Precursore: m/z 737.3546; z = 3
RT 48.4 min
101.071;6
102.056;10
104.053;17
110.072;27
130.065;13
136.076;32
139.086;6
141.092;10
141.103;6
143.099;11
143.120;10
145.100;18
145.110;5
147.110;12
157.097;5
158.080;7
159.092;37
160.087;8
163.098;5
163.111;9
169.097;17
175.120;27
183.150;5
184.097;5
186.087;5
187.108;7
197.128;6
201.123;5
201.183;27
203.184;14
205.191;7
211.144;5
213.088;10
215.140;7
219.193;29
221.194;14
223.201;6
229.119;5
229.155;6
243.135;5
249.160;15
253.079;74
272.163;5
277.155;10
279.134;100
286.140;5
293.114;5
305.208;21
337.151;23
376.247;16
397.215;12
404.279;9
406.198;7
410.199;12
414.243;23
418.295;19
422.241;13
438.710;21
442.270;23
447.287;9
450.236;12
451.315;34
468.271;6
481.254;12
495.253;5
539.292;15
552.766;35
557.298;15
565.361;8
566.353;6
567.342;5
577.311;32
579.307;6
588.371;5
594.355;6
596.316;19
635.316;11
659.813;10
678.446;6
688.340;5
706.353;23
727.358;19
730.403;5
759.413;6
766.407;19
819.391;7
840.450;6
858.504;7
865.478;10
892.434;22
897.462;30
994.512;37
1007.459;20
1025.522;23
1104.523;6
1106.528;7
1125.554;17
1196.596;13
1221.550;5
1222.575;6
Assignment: (itraq8)-HN(deam)FDGLDVDWEYPAAR [secure]
Modified residues: an iTRAQ 8-plex tag on the N-terminus and deamidation on N2
Theoretical neutral mass: 2209.0383 Da
Precursor error: +1.7 ppm
Share of listed intensity explained: 31%
Observed mass: 2209.042 Da
Identified fragments: {"E immonium": 102.056, "H immonium": 110.072, "Y immonium": 136.076, "W immonium": 159.092, "y1": 175.120, "int. DGL": 286.140, "y4-17": 397.215, "b4^2+": 410.199, "y4": 414.243, "b5^2+": 438.710, "b1": 442.270, "b6^2+": 495.253, "b2-18": 539.292, "b7^2+": 552.766, "b2": 557.298, "y5": 577.311, "b9^2+": 659.813, "y6-18": 688.340, "y6": 706.353, "b4": 819.391, "y7": 892.434, "y8": 1007.459, "b7": 1104.523, "y9": 1106.528, "y10": 1221.550}

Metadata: Organism: Penaeus vannamei. Experimental condition: material: hepatopancreas; treatment: white spot syndrome virus infection; time: 12 h post infection. Cleaved with trypsin. These spectra were measured on Q Exactive HF.